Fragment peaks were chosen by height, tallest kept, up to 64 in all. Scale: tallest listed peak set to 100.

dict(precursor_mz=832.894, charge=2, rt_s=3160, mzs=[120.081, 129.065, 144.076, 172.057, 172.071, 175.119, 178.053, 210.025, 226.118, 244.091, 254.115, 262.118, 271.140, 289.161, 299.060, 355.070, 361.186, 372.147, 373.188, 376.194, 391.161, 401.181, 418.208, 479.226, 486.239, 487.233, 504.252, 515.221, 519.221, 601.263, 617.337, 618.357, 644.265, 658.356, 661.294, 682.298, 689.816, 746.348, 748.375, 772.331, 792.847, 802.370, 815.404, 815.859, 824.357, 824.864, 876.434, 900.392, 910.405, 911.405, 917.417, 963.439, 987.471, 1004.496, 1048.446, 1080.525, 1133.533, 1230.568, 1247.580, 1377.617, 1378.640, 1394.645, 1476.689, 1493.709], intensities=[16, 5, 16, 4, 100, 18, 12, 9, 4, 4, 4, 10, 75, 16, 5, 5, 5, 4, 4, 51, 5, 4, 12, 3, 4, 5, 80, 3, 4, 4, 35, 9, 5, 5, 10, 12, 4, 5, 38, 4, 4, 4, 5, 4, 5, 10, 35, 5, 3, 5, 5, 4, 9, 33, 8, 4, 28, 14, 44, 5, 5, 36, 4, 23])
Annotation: 175.119: y(1), 289.161: y(2), 376.194: y(3), 504.252: y(4), 617.337: y(5), 748.375: y(6), 876.434: y(7), 1004.496: y(8), 1133.533: y(9), 1247.580: y(10), 1394.645: y(11), 1493.709: y(12), 172.071: b(1), 271.140: b(2), 418.208: b(3), 661.294: b(5), 917.417: b(7), 1048.446: b(8), 486.239: y(4)-H2O, 987.471: y(8)-NH3, 1377.617: y(11)-NH3, 1476.689: y(12)-NH3, 254.115: b(2)-NH3, 401.181: b(3)-NH3, 515.221: b(4)-NH3, 644.265: b(5)-NH3, 772.331: b(6)-NH3, 900.392: b(7)-NH3, 144.076: a(1), 244.091: internal NE, 262.118: internal FN, 361.186: internal VFN, 373.188: internal QMI, 391.161: internal FNE, 519.221: internal FNEQ, 120.081: immonium F
Match: [+43.0058]-QVFNEQQMIQSNR (80%)
Measured neutral mass: 1663.773 Da

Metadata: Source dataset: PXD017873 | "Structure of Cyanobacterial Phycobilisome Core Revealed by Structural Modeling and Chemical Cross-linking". The sample comes from Synechocystis sp. PCC 6803 substr. GT-S. Sample details: treatment: BS3 chemical cross-linking. Proteolysis was carried out with trypsin. Instrument | Q Exactive HF.